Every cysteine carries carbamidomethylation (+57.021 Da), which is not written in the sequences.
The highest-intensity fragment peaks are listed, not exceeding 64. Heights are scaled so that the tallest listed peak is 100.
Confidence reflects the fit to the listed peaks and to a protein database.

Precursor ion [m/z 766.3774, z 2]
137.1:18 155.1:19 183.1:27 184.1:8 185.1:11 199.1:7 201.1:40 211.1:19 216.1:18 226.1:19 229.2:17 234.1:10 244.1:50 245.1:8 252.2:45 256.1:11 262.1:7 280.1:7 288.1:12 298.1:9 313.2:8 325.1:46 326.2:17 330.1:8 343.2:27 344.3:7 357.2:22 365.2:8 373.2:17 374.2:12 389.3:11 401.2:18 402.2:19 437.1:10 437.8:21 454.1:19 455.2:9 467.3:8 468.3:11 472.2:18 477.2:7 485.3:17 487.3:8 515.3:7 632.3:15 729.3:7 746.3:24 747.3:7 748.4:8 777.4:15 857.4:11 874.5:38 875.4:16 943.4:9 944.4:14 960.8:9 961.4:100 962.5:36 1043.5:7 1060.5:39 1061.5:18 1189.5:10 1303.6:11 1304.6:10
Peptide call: EVNEVSQNFQTTK(+8.01) (prob. 0.99)
Modifications: a heavy SILAC label on K13
Formula: C58[13C]6H102N16[15N]2O25
Monoisotopic mass: 1530.7405 Da
Intensity explained: 61%
From protein: Protein Niban 1 (NIBAN1, Q9BZQ8)
Order taken from the database: E1-V2
Assignments: 155.1 = y1+ +K(+8.01), 256.1 = y2+ +T, 357.2 = y3+ +T, 485.3 = y4+ +Q, 632.3 = y5+ +F, 746.3 = y6+ +N, 874.5 = y7+ +Q, 437.8 = y7++, 961.4 = y8+ +S, 1060.5 = y9+ +V, 1189.5 = y10+ +E, 1303.6 = y11+ +N, 229.2 = b2+ +EV, 343.2 = b3+ +N, 472.2 = b4+ +E, 137.1 = y1-H2O+, 467.3 = y4-H2O+, 468.3 = y4-NH3+, 729.3 = y6-NH3+, 857.4 = y7-NH3+, 943.4 = y8-H2O+, 944.4 = y8-NH3+, 1043.5 = y9-NH3+, 211.1 = b2-H2O+, 325.1 = b3-H2O+, 454.1 = b4-H2O+, 201.1 = a2+, 747.3 = y6+ isotope, 875.4 = y7+ isotope, 962.5 = y8+ isotope, 1061.5 = y9+ isotope, 1304.6 = y11+ isotope

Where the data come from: Sample species: Homo sapiens. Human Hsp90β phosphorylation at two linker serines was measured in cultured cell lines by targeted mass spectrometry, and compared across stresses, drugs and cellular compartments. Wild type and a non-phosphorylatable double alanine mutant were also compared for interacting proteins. The instrument used was Orbitrap Fusion. The fragment scans are low resolution (about ±0.5 m/z).